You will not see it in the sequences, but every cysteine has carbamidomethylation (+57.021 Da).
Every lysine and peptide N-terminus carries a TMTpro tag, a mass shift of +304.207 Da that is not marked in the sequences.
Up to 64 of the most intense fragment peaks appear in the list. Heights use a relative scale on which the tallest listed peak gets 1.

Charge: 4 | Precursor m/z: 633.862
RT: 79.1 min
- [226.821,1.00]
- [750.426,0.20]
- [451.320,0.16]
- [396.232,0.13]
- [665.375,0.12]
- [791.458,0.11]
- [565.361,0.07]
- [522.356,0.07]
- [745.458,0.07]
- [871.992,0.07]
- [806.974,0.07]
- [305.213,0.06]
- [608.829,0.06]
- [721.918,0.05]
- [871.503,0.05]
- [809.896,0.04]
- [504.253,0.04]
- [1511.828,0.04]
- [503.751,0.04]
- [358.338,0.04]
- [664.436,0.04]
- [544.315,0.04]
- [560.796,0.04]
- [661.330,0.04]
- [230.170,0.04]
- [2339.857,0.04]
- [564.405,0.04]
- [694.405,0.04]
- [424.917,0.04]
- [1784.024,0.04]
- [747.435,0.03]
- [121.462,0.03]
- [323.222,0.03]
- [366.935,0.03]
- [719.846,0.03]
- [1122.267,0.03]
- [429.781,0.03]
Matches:
- GGNIRDGIELLGLEPENK	99%
PTMs: only the fixed ones | Molecular formula: C98[13C]14H188N26[15N]4O35 | Theoretical neutral mass: 2531.4204 Da | Explained intensity: 37% | Cleavages seen: 10 of 17 | Protein match: Secreted protein (Bd3572, Q6MHH2) | Location: 292-309 | Organism: Bdellovibrio bacteriovorus
Labelled peaks:
- [226.821,1.00] (unknown)
- [750.426,0.20] (b12(2+))
- [451.320,0.16] (y1)
- [396.232,0.13] (y4(2+))
- [665.375,0.12] (b10(2+))
- [791.458,0.11] (y4)
- [565.361,0.07] (y2)
- [522.356,0.07] (unknown)
- [745.458,0.07] (unknown)
- [871.992,0.07] (unknown)
- [806.974,0.07] (b13(2+))
- [305.213,0.06] (whole tag)
- [608.829,0.06] (b9(2+))
- [721.918,0.05] (b11(2+))
- [871.503,0.05] (b14(2+))
- [809.896,0.04] (unknown)
- [504.253,0.04] (unknown)
- [1511.828,0.04] (unknown)
- [503.751,0.04] (unknown)
- [358.338,0.04] (unknown)
- [664.436,0.04] (unknown)
- [544.315,0.04] (b8(2+))
- [560.796,0.04] (unknown)
- [661.330,0.04] (unknown)
- [230.170,0.04] (unknown)
- [2339.857,0.04] (unknown)
- [564.405,0.04] (unknown)
- [694.405,0.04] (y3)
- [424.917,0.04] (unknown)
- [1784.024,0.04] (unknown)
- [747.435,0.03] (unknown)
- [121.462,0.03] (unknown)
- [323.222,0.03] (unknown)
- [366.935,0.03] (unknown)
- [719.846,0.03] (unknown)
- [1122.267,0.03] (unknown)
- [429.781,0.03] (unknown)

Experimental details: The specimen is from Bdellovibrio bacteriovorus HD100. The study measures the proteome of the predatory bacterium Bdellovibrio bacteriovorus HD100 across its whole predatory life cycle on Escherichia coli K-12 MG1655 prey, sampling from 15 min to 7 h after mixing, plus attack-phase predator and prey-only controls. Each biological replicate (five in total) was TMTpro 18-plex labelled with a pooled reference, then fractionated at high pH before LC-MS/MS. Cleaved with trypsin. The data come from Orbitrap Fusion Lumos.